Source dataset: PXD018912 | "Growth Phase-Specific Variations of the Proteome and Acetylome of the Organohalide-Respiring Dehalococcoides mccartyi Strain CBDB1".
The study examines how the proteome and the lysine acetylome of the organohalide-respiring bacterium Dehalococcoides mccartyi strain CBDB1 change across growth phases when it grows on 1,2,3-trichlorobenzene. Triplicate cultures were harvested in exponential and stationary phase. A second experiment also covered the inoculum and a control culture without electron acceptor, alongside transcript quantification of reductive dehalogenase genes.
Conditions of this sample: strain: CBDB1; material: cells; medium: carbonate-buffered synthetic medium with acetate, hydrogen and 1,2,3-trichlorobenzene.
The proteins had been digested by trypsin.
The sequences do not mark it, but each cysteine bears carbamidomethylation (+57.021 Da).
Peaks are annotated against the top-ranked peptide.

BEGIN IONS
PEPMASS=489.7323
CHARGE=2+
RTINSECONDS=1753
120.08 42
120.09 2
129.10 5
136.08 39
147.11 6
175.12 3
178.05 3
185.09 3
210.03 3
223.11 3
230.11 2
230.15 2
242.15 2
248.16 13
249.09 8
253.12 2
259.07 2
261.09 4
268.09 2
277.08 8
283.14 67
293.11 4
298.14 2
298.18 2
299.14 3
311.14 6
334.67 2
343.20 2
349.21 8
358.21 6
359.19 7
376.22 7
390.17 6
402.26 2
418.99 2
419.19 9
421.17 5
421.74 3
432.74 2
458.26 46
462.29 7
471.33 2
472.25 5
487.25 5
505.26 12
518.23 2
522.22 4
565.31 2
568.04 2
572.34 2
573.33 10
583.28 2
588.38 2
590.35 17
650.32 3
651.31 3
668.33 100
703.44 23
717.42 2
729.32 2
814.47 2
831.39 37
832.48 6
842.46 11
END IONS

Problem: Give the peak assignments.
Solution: 147.11 = y1 +K | 248.16 = y2 +T | 376.22 = y3 +Q | 505.26 = y4 +E | 668.33 = y5 +Y | 334.67 = y5++ | 831.39 = y6 +Y | 311.14 = b2 +FY | 129.10 = y1-H2O | 230.15 = y2-H2O | 358.21 = y3-H2O | 359.19 = y3-NH3 | 487.25 = y4-H2O | 650.32 = y5-H2O | 283.14 = a2 | 230.11 = int QT | 293.11 = int YE | 421.17 = int YEQ | 522.22 = int YEQT | 120.08 = immonium F | 136.08 = immonium Y

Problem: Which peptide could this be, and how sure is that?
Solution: FYYEQTK (99%)
Likely also present: M(+15.99)EIQITTK [z=2] - 277.08 = b2 | 349.21 = y3 | 390.17 = b3 | 462.29 = y4 | 518.23 = b4 | 590.35 = y5 | 703.44 = y6 | 832.48 = y7